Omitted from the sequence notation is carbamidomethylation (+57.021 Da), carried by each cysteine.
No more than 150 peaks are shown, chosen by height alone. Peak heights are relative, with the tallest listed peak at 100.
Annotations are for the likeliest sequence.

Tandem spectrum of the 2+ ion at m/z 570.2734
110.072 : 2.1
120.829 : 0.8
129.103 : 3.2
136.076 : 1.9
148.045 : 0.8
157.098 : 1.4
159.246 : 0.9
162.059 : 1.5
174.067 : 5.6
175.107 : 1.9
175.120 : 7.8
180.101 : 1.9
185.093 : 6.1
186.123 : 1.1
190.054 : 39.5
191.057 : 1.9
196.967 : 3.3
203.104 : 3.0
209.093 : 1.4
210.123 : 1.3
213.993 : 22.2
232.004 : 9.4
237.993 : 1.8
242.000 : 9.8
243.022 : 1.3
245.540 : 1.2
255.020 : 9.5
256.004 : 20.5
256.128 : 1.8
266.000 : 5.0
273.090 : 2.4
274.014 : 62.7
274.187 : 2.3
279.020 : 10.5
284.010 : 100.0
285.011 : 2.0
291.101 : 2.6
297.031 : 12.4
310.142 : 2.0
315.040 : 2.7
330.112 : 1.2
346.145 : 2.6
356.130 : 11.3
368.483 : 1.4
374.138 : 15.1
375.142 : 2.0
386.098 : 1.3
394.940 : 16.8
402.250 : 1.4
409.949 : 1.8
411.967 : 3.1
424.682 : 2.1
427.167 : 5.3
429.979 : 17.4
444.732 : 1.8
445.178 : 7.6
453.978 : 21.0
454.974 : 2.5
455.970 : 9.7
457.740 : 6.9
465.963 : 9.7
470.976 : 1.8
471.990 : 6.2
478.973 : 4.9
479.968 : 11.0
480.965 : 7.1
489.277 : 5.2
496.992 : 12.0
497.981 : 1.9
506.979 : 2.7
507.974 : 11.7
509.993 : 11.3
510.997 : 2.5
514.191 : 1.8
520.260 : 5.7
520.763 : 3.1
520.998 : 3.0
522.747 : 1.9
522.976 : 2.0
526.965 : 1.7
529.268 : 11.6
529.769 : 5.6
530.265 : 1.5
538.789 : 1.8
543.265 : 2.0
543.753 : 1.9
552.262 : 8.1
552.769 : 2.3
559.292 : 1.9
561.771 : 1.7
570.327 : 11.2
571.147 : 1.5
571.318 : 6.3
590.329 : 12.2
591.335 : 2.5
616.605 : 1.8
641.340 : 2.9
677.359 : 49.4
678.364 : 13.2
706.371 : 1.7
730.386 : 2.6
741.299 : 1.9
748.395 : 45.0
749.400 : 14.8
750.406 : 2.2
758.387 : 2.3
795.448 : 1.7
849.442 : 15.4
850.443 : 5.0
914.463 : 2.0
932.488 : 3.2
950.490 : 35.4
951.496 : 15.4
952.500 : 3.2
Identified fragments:
ion	m/z
y6	677.359
y7	748.395
b1	190.054
y9	950.490
y8	849.442
y9 13C	951.496
b3-H2O	374.138
y7 13C	749.400
y6 13C	678.364
y5	590.329
y1	175.120
b4-H2O	445.178
y4	489.277
y8 13C	850.443
y9 13C2	952.500
y9-H2O	932.488
b2	291.101
y7-H2O	730.386
y5 13C	591.335
b2-H2O	273.090
y2	274.187
y7 13C2	750.406
b3-H2O 13C	375.142
b1 13C	191.057
a1	162.059
y3	402.250
What it could be:
#1 (ac)-M(ox)TTASTSQVR 99%
Calculated mass: 1138.5288 Da | Precursor error: +3.0 ppm | Cleavages seen: 9 of 9 | Source protein: Ferritin heavy chain (FTH1, P02794) | Organism: Homo sapiens | Observed mass: 1138.532 Da | Order taken from the database: none

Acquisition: Organism: Homo sapiens. Proteins were proteolysed with trypsin. The experiment used HCD for fragmentation.